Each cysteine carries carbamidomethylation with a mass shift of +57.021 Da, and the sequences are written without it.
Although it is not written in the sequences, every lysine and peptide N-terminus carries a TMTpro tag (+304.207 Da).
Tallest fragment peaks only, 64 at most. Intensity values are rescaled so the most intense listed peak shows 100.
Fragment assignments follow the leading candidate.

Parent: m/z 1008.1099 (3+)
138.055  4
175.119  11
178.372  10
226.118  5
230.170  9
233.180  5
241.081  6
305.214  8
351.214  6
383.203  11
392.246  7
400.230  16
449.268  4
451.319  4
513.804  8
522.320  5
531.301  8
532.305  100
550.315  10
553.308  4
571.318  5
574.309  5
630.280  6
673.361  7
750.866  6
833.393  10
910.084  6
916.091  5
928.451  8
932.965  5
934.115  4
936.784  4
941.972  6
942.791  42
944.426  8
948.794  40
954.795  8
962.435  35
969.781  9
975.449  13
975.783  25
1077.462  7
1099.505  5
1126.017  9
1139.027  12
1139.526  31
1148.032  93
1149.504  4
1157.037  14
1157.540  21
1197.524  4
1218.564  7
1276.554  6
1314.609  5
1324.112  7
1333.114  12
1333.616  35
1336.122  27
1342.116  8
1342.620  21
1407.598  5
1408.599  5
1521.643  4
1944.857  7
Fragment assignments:
175.119 y1 +R
400.230 y3 +PQ
673.361 y6 +TAT
833.393 y7 +C
962.435 y8 +E
1077.462 y9 +D
1276.554 y11 +QA
1407.598 y12 +M
1521.643 y13 +N
392.246 b1 +S
449.268 b2 +G
630.280 b3 +T[Phospho]
383.203 y3-NH3
944.426 y8-H2O
1944.857 y18-H3PO4
1099.505 y20-H3PO4^2
1148.032 y21-H3PO4^2
532.305 b3-H3PO4
975.449 precursor-H3PO4^3
226.118 internal PQ
351.214 internal PPR
305.214 intact tag
975.783 precursor-H3PO4^3 iso1
1408.599 y12 iso1
Rank 1: SGT[Phospho]PPRPGS[Phospho]VTNMQADECTATPQR, 70%; else SGT[Phospho]PPRPGSVT[Phospho]NMQADECTATPQR, 30%
These differ only in where the modification sits.
From protein: Serine/arginine repetitive matrix protein 2 (Srrm2, Q8BTI8); Residues: 821-844; Measured neutral mass: 3021.308 Da

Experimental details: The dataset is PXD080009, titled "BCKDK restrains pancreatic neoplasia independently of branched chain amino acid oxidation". Sample: Mus musculus. Experimental condition: material: pancreas tissue; extract: phosphopeptide enrichment (Fe-NTA). The proteins underwent trypsin digestion. Data were collected with HCD fragmentation on Orbitrap Fusion Lumos.